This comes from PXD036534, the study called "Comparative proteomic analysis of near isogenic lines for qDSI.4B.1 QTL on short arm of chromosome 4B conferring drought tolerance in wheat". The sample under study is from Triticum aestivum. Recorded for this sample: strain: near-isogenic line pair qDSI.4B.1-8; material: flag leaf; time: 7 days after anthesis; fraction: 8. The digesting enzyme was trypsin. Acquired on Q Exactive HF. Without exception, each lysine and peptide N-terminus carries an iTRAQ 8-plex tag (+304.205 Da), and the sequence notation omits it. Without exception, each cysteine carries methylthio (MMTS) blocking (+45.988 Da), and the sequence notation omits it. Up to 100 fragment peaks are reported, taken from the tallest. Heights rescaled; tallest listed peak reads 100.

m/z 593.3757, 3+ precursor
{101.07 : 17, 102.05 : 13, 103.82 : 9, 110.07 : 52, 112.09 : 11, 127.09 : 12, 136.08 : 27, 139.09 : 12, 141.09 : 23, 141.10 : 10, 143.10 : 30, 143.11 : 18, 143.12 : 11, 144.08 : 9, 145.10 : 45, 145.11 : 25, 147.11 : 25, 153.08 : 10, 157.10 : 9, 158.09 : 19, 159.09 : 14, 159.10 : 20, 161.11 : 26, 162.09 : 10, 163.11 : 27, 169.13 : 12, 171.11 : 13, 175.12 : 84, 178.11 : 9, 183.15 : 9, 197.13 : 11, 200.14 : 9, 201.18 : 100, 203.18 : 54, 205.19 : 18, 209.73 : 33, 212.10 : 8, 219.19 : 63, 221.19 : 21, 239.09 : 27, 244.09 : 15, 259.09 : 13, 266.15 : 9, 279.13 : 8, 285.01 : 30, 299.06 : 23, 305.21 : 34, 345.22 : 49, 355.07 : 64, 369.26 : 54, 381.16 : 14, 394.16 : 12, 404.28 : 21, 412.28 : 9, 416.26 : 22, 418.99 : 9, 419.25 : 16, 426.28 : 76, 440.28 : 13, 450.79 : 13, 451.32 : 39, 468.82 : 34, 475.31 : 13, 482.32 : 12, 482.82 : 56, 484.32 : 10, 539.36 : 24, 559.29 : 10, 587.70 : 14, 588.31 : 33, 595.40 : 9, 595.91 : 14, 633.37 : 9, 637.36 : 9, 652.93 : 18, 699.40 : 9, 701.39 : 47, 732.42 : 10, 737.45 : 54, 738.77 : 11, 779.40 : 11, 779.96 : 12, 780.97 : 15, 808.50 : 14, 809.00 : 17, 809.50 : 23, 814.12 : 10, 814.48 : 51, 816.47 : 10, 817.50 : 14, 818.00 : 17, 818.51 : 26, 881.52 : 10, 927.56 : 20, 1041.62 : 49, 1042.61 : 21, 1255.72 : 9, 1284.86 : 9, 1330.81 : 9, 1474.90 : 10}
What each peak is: y1 +R at 175.12, y3 +GI at 345.22, y5 +NE at 588.31, y6 +L at 701.39, y7 +L at 814.48, y8 +I at 927.56, b1++ +K at 369.26, b2++ +N at 426.28, b3++ +I at 482.82, b4++ +L at 539.36, b5++ +L at 595.91, b6++ +N at 652.93, y1-NH3 at 158.09, b8-NH3++ at 737.45, prec-NH3+++ at 587.70, imm. E at 102.05, imm. R-NH3 at 112.09, whole tag at 305.21
Candidate peptides:
* KNILLNEGIR | 99%
Modifications: only the fixed ones | Matched intensity: 30% | Residues the ladder does not order: G8-I9